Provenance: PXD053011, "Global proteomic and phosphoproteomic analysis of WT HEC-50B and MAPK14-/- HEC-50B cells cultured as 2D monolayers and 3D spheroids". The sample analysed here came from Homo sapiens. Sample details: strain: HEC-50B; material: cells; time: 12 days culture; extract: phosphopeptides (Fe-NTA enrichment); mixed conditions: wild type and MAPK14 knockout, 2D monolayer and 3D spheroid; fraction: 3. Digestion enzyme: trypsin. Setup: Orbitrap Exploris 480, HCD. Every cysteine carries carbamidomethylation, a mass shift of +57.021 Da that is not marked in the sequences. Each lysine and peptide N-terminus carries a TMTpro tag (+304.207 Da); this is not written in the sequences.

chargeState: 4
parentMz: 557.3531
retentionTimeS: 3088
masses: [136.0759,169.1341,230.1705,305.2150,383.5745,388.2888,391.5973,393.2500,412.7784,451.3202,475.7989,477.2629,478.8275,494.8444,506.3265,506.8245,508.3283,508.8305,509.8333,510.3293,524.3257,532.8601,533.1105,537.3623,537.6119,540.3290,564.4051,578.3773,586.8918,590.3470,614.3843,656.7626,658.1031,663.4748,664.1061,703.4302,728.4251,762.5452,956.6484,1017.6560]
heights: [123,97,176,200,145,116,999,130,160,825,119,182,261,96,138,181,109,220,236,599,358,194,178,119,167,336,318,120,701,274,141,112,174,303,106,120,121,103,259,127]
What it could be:
1. VRPKT(ph)PPVVIK (99%)
Modified residues: phosphorylation on T5
Monoisotopic mass: 2225.3846 Da
Error: -0.6 ppm
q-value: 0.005
Protein match: Synapse-associated protein 1 (SYAP1, Q96A49)
Protein's organism: Homo sapiens
Precursor neutral mass: 2225.383 Da
Peptide ends: one end was not made by the enzyme
Order not shown by the fragments: V1-P3, K4-T5
Annotation:
mz,ion
451.32,y1
586.89,b5-H3PO4++
564.41,y2
663.47,y3
478.83,y6++
956.65,y6
305.22,intact tag
532.86,prec-H3PO4++++
533.11,prec-H3PO4++++ M+1
393.25,y8++++
762.55,y4